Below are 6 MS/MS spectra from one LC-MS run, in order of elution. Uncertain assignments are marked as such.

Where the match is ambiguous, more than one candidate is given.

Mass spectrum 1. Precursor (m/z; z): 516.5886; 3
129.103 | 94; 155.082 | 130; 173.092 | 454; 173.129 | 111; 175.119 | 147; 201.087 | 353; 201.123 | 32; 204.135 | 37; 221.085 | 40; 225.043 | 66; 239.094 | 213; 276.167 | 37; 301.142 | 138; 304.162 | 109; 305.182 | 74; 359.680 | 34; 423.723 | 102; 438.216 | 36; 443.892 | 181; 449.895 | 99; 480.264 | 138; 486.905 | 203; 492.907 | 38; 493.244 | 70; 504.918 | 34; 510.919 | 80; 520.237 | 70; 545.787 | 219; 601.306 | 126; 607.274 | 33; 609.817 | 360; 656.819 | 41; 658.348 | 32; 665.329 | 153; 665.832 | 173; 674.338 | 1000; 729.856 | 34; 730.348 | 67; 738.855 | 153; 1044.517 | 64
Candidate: AEEQMLKEREER (confidence 0.99)
Calculated mass: 1546.7410 Da
Taxon: Homo sapiens
Measured neutral mass: 1546.744 Da
Identified fragments: 173.092 = a2, 175.119 = y1, 201.087 = b2, 304.162 = y2, 359.680 = y5^2, 423.723 = y6^2, 449.895 = y10^3, 480.264 = y7^2, 492.907 = y11^3, 545.787 = y8^2, 601.306 = y9-17^2, 609.817 = y9^2, 665.329 = y10-18^2, 665.832 = y10-18^2+i, 674.338 = y10^2, 729.856 = y11-18^2, 730.348 = y11-17^2, 738.855 = y11^2

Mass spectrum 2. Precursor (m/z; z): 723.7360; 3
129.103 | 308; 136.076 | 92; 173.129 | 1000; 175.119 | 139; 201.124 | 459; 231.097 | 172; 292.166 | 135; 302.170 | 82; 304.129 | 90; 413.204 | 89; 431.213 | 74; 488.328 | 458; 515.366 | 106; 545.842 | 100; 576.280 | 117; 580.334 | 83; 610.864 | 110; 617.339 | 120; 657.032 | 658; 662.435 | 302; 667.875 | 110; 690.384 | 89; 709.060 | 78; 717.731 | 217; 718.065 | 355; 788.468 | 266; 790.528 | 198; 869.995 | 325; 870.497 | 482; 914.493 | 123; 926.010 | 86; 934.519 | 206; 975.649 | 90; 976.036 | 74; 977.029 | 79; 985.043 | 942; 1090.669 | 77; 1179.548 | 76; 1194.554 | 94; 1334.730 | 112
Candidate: TVTEYKIDEDGKKFKIVR (confidence 0.99)
Calculated mass: 2168.1841 Da
Taxon: Homo sapiens
Measured neutral mass: 2168.186 Da
Identified fragments: 136.076 = immonium Y, 173.129 = a2, 175.119 = y1, 201.124 = b2, 231.097 = internal-TE, 292.166 = internal-YK, 302.170 = b3, 413.204 = b4-18, 431.213 = b4, 488.328 = y8^2, 515.366 = y4, 545.842 = y9^2, 657.032 = y16^3, 662.435 = y5, 667.875 = y11^2, 717.731 = precursor-18^3, 718.065 = precursor-17^3, 788.468 = y13^2, 790.528 = y6, 869.995 = y14^2, 870.497 = y14^2+i, 926.010 = y15-17^2, 934.519 = y15^2, 975.649 = y8, 976.036 = y16-18^2, 985.043 = y16^2, 1090.669 = y9, 1194.554 = b10, 1334.730 = y11

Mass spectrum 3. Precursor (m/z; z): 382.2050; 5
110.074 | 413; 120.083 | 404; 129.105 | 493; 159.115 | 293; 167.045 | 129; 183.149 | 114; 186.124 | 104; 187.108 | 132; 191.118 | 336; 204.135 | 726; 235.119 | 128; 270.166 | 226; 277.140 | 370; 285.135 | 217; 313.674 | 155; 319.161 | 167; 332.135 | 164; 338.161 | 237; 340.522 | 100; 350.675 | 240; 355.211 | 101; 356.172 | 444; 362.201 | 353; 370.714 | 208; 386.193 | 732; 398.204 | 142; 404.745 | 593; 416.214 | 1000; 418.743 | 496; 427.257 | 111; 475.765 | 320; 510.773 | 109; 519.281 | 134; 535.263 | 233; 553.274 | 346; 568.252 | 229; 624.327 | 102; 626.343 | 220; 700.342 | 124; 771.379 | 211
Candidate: VKGHFGPINSVAFHPDGK (confidence 0.99)
Calculated mass: 1905.9850 Da
Taxon: Homo sapiens
Measured neutral mass: 1905.989 Da
Identified fragments: 186.124 = y2-18, 187.108 = y2-17, 204.135 = y2, 235.119 = internal-HP, 277.140 = y5^2, 285.135 = internal-HF, 313.674 = b6^2, 319.161 = y3, 350.675 = y6^2, 356.172 = internal-AFH, 362.201 = b7^2, 386.193 = y7^2, 398.204 = y4-18, 416.214 = y4, 418.743 = b8^2, 475.765 = b9^2, 519.281 = b10^2, 535.263 = y5-18, 553.274 = y5, 626.343 = b6, 700.342 = y6, 771.379 = y7

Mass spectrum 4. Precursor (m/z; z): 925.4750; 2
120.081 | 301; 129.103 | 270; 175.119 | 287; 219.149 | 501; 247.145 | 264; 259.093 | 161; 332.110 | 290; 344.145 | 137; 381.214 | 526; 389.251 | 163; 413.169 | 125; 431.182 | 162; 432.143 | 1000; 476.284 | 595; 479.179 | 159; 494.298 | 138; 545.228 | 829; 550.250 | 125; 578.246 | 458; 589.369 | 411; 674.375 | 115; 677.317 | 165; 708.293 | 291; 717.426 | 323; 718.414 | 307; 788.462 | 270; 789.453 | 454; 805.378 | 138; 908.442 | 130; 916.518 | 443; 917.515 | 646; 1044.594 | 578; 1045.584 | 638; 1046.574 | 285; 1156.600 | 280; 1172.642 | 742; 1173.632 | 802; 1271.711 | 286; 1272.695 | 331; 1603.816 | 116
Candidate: VFSDEVQQQAQ(+0.98)LSTIR (confidence 0.30) or VFSDEVQQ(+0.98)QAQLSTIR (confidence 0.25) or VFSDEVQQQ(+0.98)AQLSTIR (confidence 0.20) or VFSDEVQQQAQLSTIR via the M+1 peak (confidence 0.10)
Taxon: Homo sapiens
Measured neutral mass: 1848.935 Da
Identified fragments, assuming the first: 120.081 = immonium F, 175.119 = y1, 219.149 = a2, 247.145 = b2, 332.110 = internal-SDE, 344.145 = internal-DEV, 389.251 = y3, 431.182 = internal-SDEV, 476.284 = y4, 479.179 = internal-FSDE, 550.250 = a5, 578.246 = b5, 589.369 = y5, 677.317 = b6, 718.414 = y6, 789.453 = y7, 805.378 = b7, 917.515 = y8, 1045.584 = y9, 1156.600 = y10-17, 1173.632 = y10, 1272.695 = y11, 1603.816 = y14

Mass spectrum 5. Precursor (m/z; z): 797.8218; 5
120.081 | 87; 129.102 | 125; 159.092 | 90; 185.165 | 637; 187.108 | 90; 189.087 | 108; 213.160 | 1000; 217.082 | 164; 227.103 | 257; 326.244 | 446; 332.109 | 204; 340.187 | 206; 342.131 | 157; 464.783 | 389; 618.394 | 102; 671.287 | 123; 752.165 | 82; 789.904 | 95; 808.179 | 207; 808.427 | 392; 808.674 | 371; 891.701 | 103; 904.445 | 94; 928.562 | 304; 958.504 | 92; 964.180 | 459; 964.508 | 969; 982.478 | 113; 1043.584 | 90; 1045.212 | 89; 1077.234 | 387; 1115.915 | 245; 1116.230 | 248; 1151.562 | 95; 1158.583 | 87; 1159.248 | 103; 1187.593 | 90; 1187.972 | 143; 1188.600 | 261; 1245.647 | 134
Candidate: VLIVSEDPELPYMRPPLSKELWFSDDPNVTKTLR (confidence 0.90)
Calculated mass: 3984.0707 Da
Taxon: Homo sapiens
Measured neutral mass: 3984.073 Da
Identified fragments: 120.081 = immonium F, 159.092 = immonium W, 185.165 = a2, 187.108 = internal-VS, 189.087 = internal-SE-28, 213.160 = b2, 217.082 = internal-SE, 227.103 = internal-PE, 326.244 = b3, 332.109 = internal-SED, 340.187 = internal-PEL, 342.131 = internal-EDP, 464.783 = y8^2, 618.394 = y5, 789.904 = y13^2, 928.562 = y8, 964.180 = y24^3, 964.508 = b9-18, 1043.584 = y9, 1077.234 = y27^3, 1158.583 = y29^3, 1187.593 = y30^3, 1245.647 = y11

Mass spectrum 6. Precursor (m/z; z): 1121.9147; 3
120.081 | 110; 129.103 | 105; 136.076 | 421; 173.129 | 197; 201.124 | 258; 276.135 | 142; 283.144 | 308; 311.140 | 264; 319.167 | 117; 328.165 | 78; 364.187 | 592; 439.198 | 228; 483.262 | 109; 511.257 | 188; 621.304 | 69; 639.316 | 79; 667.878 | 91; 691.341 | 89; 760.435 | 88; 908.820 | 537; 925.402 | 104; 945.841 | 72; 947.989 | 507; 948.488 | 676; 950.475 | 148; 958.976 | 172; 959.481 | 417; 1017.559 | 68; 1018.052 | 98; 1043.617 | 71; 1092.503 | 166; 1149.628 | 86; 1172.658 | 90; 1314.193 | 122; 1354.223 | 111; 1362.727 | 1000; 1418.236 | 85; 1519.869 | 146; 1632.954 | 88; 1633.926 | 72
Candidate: SIYFQPPSFYVSAQDLPHIENGGVAVLTGKK via the M+1 peak (confidence 0.85)
Calculated mass: 3361.7347 Da
Taxon: Homo sapiens
Measured neutral mass: 3362.722 Da (M+1 peak)
Identified fragments: 120.081 = immonium F, 129.103 = y1-18, 136.076 = immonium Y, 173.129 = a2, 201.124 = b2, 276.135 = internal-FQ, 283.144 = internal-YF-28, 311.140 = internal-YF, 328.165 = internal-NGGV, 364.187 = b3, 439.198 = internal-YFQ, 483.262 = a4, 511.257 = b4, 621.304 = b5-18, 639.316 = b5, 760.435 = y15^2, 1017.559 = y20^2, 1018.052 = y20^2+i, 1043.617 = y11, 1172.658 = y12, 1314.193 = y25^2, 1354.223 = y26-17^2, 1362.727 = y26^2, 1418.236 = y27-17^2, 1519.869 = y15, 1632.954 = y16

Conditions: Sample species: Homo sapiens. Protein digestion was performed with trypsin. These are HCD spectra.